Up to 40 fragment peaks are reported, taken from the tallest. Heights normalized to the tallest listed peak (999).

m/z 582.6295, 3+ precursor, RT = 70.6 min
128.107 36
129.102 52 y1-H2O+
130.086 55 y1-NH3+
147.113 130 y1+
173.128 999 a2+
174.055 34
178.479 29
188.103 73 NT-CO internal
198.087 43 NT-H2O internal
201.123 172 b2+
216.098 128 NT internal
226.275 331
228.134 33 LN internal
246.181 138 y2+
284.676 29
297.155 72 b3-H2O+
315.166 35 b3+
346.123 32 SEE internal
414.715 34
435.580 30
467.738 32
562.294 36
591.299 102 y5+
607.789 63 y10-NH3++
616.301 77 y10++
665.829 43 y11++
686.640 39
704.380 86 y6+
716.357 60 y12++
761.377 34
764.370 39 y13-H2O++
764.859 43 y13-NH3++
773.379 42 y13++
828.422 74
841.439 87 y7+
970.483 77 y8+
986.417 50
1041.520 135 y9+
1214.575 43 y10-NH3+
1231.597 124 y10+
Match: SLNTVW(kyn)AEHLSEEVK, 90%
Formula: C76H120N20O27
Calculated mass: 1744.8632 Da
Matched intensity: 79%
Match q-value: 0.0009

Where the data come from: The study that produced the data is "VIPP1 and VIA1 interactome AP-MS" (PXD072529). The study covers Synechocystis sp. PCC 6803 and Chlamydomonas reinhardtii. The sample: extract: co-immunoprecipitation eluate, in-gel trypsin digest. Digestion was done with trypsin. The fragmentation method was HCD.